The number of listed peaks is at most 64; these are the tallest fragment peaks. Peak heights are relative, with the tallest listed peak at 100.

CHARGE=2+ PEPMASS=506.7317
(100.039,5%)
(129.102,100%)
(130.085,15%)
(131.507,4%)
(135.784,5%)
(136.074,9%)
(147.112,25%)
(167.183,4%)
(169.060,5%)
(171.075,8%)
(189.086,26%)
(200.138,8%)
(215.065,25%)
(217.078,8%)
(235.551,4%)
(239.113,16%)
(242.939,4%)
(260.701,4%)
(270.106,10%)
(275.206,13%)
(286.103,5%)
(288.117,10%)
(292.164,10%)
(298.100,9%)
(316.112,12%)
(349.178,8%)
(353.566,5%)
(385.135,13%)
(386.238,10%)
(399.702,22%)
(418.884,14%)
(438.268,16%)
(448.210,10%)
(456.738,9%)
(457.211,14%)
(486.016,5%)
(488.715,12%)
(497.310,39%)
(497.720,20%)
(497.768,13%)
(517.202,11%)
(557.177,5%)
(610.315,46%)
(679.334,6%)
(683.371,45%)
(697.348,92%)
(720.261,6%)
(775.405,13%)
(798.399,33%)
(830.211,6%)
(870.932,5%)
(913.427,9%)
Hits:
- [Acetyl]-GDTSGDYKK (99%)
Chemical formula: C42H65N11O18; Monoisotopic mass: 1011.4509 Da; Precursor mass error: -2.0 ppm; Share of listed intensity explained: 67%; Cleavages seen: 7 of 8; Protein match: Annexin A5 (ANXA5, P08758); Neutral mass: 1011.449 Da; Stretches of unproven order: G5-D6
Assignments: 100.039 (b1+), 129.102 (y1-H2O+), 130.085 (y1-NH3+), 136.074 (imm Y), 147.112 (y1+), 171.075 (internal TS-H2O), 189.086 (internal TS), 215.065 (b2+), 275.206 (y2+), 288.117 (a3+), 292.164 (internal YK), 298.100 (b3-H2O+), 316.112 (b3+), 349.178 (y6++), 385.135 (b4-H2O+), 399.702 (y7++), 438.268 (y3+), 448.210 (y8-H2O++), 457.211 (y8++), 497.720 (p-H2O++), 557.177 (b6-H2O+), 610.315 (y5+), 679.334 (y6-H2O+), 697.348 (y6+), 798.399 (y7+), 913.427 (y8+)

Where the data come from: The sample material stems from Homo sapiens. Peptides were generated by digestion with trypsin. The method of fragmentation was HCD.